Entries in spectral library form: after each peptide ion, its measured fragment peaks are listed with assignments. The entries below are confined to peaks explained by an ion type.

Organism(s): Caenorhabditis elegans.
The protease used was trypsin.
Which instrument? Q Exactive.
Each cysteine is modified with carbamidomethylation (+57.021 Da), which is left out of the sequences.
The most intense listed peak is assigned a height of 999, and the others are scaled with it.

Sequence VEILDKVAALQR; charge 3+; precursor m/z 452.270
1013.609;79 (y9+),
900.519;286 (y8+),
785.498;175 (y7+),
698.400;60 (b6+),
657.405;528 (y6+),
628.369;112 (y11++),
563.851;477 (y10++),
558.334;614 (y5+),
507.309;179 (y9++),
487.299;253 (y4+),
342.199;80 (b3+),
303.176;65 (y2+),
229.118;610 (b2+),
201.123;999 (a2+),
102.055;266 (Imm-E)
Reliability: 90%

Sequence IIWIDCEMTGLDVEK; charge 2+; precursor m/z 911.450
1595.689;349 (y13+),
1409.618;265 (y12+),
1296.541;999 (y11+),
1181.510;391 (y10+),
892.430;293 (y8+),
761.400;339 (y7+),
660.360;144 (y6+),
490.250;94 (y4+),
413.254;561 (b3+),
227.176;353 (b2+),
199.180;559 (a2+),
159.092;934 (Imm-W),
129.102;257 (y1-H2O+)
Reliability: 90%